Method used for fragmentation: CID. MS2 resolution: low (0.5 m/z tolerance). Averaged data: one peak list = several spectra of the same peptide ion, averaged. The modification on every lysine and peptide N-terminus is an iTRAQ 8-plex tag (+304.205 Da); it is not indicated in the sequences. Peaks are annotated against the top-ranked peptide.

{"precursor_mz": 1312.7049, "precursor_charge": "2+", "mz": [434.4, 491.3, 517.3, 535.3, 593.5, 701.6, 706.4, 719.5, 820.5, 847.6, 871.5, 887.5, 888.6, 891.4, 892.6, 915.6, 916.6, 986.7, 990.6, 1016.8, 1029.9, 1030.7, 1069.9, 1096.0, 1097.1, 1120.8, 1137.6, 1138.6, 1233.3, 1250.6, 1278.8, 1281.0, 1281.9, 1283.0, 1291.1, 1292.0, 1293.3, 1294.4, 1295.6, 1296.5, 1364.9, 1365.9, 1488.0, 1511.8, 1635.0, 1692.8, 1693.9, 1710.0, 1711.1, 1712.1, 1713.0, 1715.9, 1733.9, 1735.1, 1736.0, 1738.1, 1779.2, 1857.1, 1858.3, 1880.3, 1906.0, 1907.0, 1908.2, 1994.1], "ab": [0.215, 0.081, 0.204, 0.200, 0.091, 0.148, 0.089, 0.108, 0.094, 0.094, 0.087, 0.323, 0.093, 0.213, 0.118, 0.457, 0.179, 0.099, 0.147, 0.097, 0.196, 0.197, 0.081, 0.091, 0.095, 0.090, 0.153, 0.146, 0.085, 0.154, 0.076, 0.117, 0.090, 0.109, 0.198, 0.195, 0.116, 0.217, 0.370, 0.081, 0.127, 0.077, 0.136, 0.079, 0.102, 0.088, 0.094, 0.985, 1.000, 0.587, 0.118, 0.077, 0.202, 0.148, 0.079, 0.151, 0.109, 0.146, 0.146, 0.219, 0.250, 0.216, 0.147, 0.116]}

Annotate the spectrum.
593.5: y5, 706.4: y6 +L, 820.5: y7 +N, 891.4: y8 +A, 990.6: y9 +V, 1137.6: y10 +F, 1250.6: y11 +L, 1364.9: y12 +N, 1511.8: y13 +F, 1710.0: y15 +PT, 1906.0: y17 +PV, 1096.0: y20^2 +TPS, 434.4: b1 +E, 535.3: b2 +T, 719.5: b4 +PS, 915.6: b6 +PV, 1488.0: b11, 1635.0: b12 +F, 1733.9: b13 +V, 1692.8: y15-NH3, 517.3: b2-H2O, 1715.9: b13-H2O, 887.5: a6, 892.6: y8 iso1, 916.6: b6 iso1, 1365.9: y12 iso1, 1693.9: y15-NH3 iso1, 1711.1: y15 iso1, 1735.1: b13 iso1, 1907.0: y17 iso1

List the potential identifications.
#1 ETPSPVPTFNLFVANLAFEAR [very strong, 99%]

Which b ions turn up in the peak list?
b1, b2, b4, b6, b11, b12 and b13.